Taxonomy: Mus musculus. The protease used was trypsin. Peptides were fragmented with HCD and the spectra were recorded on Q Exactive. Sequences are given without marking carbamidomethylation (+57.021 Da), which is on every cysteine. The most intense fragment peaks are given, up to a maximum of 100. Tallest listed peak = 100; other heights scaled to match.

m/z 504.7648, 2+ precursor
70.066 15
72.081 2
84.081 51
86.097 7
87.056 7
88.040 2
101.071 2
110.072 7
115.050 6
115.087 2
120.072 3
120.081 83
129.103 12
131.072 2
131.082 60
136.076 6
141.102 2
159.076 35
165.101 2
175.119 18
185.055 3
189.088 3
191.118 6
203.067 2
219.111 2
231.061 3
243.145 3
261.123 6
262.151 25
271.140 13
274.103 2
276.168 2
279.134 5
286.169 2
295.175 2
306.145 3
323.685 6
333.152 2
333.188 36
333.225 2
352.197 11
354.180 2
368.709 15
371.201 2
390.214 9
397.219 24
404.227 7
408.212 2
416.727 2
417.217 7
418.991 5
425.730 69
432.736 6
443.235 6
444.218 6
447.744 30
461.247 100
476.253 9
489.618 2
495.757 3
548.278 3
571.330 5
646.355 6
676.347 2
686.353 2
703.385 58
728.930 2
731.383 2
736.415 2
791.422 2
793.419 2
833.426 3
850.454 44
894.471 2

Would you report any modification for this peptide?
Yes; a diglycine remnant of ubiquitin on K4.

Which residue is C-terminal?
Arginine (R).

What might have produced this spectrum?
SAFK[GG]QASR
Est. probability: 99%

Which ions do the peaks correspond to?
101.071 Imm-Q, 120.081 Imm-F, 131.082 a(2), 159.076 b(2), 175.119 y(1), 191.118 internal-AF-CO, 219.111 internal-AF, 262.151 y(2), 306.145 b(3), 333.188 y(3), 352.197 y(5)++, 371.201 internal-K[GG]Q, 390.214 internal-FK[GG], 416.727 y(6)-H2O++, 417.217 y(6)-NH3++, 425.730 y(6)++, 443.235 y(4)-H2O, 444.218 y(4)-NH3, 461.247 y(4), 495.757 prec-H2O++, 548.278 b(4), 676.347 b(5), 686.353 y(5)-NH3, 703.385 y(5), 833.426 y(6)-NH3, 850.454 y(6)

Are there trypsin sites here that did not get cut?
Missed cleavages: none.

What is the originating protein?
Xanthine dehydrogenase/oxidase (Xdh, Q00519), residues 421 to 428.